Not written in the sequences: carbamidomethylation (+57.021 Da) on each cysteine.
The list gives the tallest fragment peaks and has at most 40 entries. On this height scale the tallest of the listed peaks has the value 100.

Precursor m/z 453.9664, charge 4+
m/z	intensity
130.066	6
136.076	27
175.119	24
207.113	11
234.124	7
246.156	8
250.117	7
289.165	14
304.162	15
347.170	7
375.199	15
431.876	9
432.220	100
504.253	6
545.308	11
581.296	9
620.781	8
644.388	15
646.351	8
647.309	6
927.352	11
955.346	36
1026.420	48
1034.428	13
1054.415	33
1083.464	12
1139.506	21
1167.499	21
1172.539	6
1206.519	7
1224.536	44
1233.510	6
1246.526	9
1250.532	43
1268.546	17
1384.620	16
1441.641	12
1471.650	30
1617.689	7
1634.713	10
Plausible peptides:
#1 NYELPDGQVITIGAER with a calcium ion in place of two protons (+37.947 Da) (unlocalised)	0.90
Neutral mass: 1811.836 Da
Assigned peaks: 136.08 [imm. Y], 175.12 [y1], 250.12 [a2], 304.16 [y2], 375.20 [y3], 432.22 [y4], 545.31 [y5], 646.35 [y6], 647.31 [y12 2+], 927.35 [a8], 955.35 [b8], 1026.42 [a9], 1054.42 [b9], 1139.51 [a10], 1167.50 [b10], 1250.53 [b11-H2O], 1268.55 [b11]

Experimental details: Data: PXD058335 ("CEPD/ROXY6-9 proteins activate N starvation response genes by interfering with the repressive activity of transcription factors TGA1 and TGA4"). Organism: Arabidopsis thaliana. The sample: strain: Col-0; material: root; treatment: biotin 150 µM, 1 h; extract: streptavidin pull-down of biotinylated proteins. The proteins had been digested by trypsin. The instrument used was Q Exactive HF. Processing: isotope clusters collapsed and converted to charge 1; other peaks left as measured.